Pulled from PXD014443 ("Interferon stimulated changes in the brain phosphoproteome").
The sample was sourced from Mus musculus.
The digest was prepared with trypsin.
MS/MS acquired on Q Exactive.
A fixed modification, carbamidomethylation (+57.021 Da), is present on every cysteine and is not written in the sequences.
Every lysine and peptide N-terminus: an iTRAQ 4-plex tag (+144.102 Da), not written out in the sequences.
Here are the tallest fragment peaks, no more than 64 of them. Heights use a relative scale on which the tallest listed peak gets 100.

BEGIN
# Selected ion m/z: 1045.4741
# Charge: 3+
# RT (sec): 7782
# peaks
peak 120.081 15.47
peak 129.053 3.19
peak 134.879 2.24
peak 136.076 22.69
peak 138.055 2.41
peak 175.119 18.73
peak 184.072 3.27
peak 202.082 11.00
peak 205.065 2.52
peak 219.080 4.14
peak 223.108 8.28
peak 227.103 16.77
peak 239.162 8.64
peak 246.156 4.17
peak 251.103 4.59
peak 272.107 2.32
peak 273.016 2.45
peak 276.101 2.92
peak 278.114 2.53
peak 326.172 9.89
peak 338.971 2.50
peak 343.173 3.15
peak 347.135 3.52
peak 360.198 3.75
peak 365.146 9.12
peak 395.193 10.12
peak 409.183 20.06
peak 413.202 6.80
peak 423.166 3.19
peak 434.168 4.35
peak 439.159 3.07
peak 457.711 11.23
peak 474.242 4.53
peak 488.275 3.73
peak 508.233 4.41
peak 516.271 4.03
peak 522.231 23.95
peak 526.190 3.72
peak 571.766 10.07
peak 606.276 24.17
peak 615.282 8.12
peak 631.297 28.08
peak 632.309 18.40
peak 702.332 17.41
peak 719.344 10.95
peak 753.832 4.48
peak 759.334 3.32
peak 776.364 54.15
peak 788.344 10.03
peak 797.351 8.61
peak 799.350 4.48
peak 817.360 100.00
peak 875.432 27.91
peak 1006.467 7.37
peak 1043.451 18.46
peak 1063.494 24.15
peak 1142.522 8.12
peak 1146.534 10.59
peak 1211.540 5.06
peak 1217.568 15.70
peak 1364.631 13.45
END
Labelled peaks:
175.119: y1
246.156: y2
360.198: y3
474.242: y4
632.309: y6
719.344: y7
776.364: y8
875.432: y9
1006.467: y10
1063.494: y11
516.271: b3
631.297: b4
702.332: b5
817.360: b6
409.183: b6 2+
457.711: b7 2+
1043.451: b8
522.231: b8 2+
1142.522: b9
571.766: b9 2+
615.282: b10 2+
753.832: b12 2+
797.351: b13 2+
343.173: y3-NH3
759.334: y8-NH3
1146.534: y12-CH4SO
1217.568: y13-CH4SO
1364.631: y14-CH4SO
799.350: b6-H2O
1211.540: b10-H2O
606.276: b10-H2O 2+
788.344: b13-H2O 2+
488.275: a3
184.072: int(NS-H2O)
202.082: int(NS)
205.065: int(M(+15.99)G)
219.080: int(AM(+15.99))
223.108: int(SY-CO)
227.103: int(PE)
251.103: int(SY)
276.101: int(AM(+15.99)G)
278.114: int(YN)
326.172: int(PEV)
347.135: int(SYN-H2O)
365.146: int(SYN)
413.202: int(PEVS)
439.159: int(HDAD)
120.081: F immonium
136.076: Y immonium
Possible peptides:
1) FSHDADPEVSYNSIFAM(+15.99)GMVGSGTNNAR 99%
Modified residues: oxidation on M17 | Calculated monoisotopic mass: 3133.3991 Da | Error: +0.4 ppm | Cleavages seen: 20 of 27 | From protein: 26S proteasome non-ATPase regulatory subunit 2 (Psmd2, Q8VDM4) | Protein positions: 713-740 | Species: Mus musculus